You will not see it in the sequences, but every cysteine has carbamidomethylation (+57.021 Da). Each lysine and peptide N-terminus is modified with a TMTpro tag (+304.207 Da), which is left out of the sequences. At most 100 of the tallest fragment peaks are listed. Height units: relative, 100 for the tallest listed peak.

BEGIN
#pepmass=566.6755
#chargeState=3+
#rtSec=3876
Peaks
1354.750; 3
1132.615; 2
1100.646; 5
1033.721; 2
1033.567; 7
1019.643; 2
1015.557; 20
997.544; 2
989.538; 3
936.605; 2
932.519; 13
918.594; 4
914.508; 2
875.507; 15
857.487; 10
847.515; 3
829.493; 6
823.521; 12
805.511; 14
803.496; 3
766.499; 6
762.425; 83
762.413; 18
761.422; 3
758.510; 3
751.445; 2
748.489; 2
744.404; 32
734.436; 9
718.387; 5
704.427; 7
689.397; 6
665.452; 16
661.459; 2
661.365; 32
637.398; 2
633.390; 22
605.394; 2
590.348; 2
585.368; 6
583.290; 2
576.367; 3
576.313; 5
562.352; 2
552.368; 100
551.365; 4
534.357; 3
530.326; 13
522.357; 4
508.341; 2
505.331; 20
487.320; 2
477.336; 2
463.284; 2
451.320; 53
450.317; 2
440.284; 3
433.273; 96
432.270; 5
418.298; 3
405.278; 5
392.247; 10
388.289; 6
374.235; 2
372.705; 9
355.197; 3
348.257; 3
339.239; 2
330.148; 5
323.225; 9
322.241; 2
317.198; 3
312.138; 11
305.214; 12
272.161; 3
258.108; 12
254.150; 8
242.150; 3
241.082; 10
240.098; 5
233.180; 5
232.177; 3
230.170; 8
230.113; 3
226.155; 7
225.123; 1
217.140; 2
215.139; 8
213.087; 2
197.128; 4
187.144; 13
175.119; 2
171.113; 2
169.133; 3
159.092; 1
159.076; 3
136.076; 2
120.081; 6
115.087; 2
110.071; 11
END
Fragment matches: 451.320 = y1+; 552.368 = y2+; 665.452 = y3+; 766.499 = y4+; 823.521 = y5+; 936.605 = y6+; 433.273 = b1+; 530.326 = b2+; 661.365 = b3+; 762.413 = b4+; 932.519 = b6+; 1033.567 = b7+; 534.357 = y2-H2O+; 748.489 = y4-H2O+; 805.511 = y5-H2O+; 918.594 = y6-H2O+; 1019.643 = y7-H2O+; 744.404 = b4-H2O+; 857.487 = b5-H2O+; 914.508 = b6-H2O+; 1015.557 = b7-H2O+; 405.278 = a1+; 159.076 = int. GT; 171.113 = int. LG; 187.144 = int. TL-CO; 197.128 = int. TL-H2O; 215.139 = int. TL; 254.150 = int. TLG-H2O; 272.161 = int. TLG; 312.138 = int. PMT-H2O; 330.148 = int. PMT; 305.214 = tag ion
Possible sequences:
- QPMTLGTITK	0.99
Formula: C63[13C]14H134N14[15N]4O21S
Monoisotopic mass: 1697.0043 Da
Share of listed intensity explained: 57%
Backbone bonds with an ion: 9 of 9
Measured neutral mass: 1697.005 Da

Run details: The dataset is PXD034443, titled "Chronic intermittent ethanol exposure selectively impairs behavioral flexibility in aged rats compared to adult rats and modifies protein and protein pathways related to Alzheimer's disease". The sample derives from Rattus norvegicus. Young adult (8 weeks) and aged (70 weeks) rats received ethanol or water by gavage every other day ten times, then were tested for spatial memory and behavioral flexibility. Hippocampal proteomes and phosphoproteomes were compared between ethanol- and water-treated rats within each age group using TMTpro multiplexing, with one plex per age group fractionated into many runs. Sample conditions: material: hippocampus; time: aged (70 weeks old at start); tmt mix: ethanol gavage and water gavage rats; fraction: 14. Protease: trypsin. Acquisition was done on Q Exactive HF.